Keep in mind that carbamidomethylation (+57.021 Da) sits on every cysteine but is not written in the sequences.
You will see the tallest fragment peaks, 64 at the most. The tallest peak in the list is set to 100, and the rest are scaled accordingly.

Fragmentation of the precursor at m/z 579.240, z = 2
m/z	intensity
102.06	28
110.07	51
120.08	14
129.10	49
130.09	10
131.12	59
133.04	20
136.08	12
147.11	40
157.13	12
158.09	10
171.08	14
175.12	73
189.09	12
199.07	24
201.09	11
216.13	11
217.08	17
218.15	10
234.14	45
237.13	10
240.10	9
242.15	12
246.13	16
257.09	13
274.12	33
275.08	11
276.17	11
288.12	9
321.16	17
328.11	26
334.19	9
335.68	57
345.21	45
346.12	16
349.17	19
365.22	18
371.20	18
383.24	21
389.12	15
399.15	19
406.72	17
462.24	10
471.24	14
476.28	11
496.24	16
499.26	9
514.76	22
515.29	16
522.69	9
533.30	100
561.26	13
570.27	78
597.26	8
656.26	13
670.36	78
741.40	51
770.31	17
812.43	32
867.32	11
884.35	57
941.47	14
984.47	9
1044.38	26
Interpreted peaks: 147.11 (y1+ +K) | 234.14 (y2+ +S) | 349.17 (y3+ +D) | 496.24 (y4+ +F) | 656.26 (y5+ +C) | 770.31 (y6+ +N) | 884.35 (y7+ +N) | 1044.38 (y8+ +C) | 522.69 (y8++) | 274.12 (b2+ +LC) | 129.10 (y1-H2O+) | 130.09 (y1-NH3+) | 216.13 (y2-H2O+) | 867.32 (y7-NH3+) | 246.13 (a2+) | 389.12 (internal CNN) | 120.08 (imm F) | 133.04 (imm C(cam))
Match: LCNNCFDSK
Estimated probability: 99%
Mods: only the fixed ones | Monoisotopic mass: 1156.4641 Da | Matched intensity: 27% | Backbone bonds with an ion: 8 of 8 | Protein: Testin-like (LOC116301241, A0A6P8IHD7) | Position in protein: 427-435

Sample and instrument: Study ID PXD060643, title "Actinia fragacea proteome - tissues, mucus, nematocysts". The sample material stems from Actinia fragacea. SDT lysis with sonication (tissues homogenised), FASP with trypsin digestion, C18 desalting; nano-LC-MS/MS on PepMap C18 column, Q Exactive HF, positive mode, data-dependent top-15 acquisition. Sample conditions: material: nematocysts; extract: SDT buffer protein extract, trypsin digest. The enzyme used for digestion was trypsin. What were the spectra measured on? Q Exactive HF.